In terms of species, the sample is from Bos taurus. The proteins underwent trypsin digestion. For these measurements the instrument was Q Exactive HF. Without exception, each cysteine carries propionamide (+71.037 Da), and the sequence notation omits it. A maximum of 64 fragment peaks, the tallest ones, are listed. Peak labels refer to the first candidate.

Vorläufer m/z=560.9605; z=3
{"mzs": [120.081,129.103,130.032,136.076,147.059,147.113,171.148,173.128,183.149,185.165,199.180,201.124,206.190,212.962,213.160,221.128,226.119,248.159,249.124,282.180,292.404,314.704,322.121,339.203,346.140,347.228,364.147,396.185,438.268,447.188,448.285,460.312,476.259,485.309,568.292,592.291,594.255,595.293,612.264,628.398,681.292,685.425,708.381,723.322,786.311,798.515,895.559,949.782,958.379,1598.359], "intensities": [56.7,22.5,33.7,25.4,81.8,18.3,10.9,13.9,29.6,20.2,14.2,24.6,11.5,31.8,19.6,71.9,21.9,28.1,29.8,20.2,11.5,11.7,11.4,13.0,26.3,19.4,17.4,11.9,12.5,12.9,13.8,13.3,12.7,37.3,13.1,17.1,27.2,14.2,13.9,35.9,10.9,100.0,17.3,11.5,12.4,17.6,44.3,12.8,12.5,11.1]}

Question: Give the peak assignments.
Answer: 147.113: y(1) +K, 248.159: y(2) +T, 347.228: y(3) +V, 460.312: y(4) +L, 628.398: y(6) +PA, 314.704: y(6)^2, 685.425: y(7) +G, 798.515: y(8) +L, 895.559: y(9) +P, 448.285: y(9)^2, 249.124: b(2) +TF, 364.147: b(3) +D, 612.264: b(5) +TF, 786.311: b(6) +C, 129.103: y(1)-18, 346.140: b(3)-18, 447.188: b(4)-18, 594.255: b(5)-18, 221.128: a(2), 173.128: int. VT-28, 185.165: int. LV-28, 201.124: int. VT, 213.160: int. LV, 226.119: int. GPA, 282.180: int. PAL, 322.121: int. FC, 339.203: int. LGPA, 120.081: imm F

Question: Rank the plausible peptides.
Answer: TFDTFCPLGPALVTK, probability 99%